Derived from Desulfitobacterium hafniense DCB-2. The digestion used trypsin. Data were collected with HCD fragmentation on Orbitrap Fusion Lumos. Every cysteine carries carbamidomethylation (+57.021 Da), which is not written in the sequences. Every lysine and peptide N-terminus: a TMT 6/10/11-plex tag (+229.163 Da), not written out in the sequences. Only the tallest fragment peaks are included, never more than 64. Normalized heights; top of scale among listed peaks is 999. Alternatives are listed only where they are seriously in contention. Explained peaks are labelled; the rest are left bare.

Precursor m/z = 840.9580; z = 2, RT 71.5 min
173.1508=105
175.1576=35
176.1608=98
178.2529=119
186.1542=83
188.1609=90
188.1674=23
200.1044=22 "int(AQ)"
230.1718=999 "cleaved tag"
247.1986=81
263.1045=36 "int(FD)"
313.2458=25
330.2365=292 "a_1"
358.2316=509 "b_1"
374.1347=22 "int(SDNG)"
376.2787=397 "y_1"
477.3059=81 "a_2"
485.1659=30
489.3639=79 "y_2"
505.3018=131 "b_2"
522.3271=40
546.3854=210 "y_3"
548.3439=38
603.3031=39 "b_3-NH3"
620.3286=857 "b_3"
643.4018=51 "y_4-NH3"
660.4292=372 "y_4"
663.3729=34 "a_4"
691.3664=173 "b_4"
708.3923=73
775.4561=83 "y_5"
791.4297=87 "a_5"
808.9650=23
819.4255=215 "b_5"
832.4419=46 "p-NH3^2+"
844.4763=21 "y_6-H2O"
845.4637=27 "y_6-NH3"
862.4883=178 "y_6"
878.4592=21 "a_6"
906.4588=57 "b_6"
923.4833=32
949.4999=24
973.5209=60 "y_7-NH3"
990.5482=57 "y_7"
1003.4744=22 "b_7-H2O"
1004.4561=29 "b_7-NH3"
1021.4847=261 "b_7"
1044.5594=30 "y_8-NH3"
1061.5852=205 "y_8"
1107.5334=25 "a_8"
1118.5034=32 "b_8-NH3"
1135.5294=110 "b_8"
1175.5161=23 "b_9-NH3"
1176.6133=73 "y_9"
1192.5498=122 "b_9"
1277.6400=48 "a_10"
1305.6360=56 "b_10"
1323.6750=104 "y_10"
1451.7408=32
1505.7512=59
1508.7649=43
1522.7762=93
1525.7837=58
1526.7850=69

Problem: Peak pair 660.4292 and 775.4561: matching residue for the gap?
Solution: Here the gap is 115.0269, a match for aspartate (D) with its residue mass of 115.0269.

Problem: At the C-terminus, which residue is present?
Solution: Lysine, symbol K.

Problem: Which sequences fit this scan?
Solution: QFDAQSDNGLK (99%)

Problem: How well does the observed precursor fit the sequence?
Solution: By calculation the m/z is 840.9515, which means an error of +7.7 ppm.

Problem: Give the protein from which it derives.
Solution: DUF1156 domain-containing protein (Dhaf_0638, B8FV57), residues 492 to 502.

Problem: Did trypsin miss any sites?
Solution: No missed sites.

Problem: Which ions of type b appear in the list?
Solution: b1, b2, b3, b4, b5, b6, b7, b8, b9 and b10.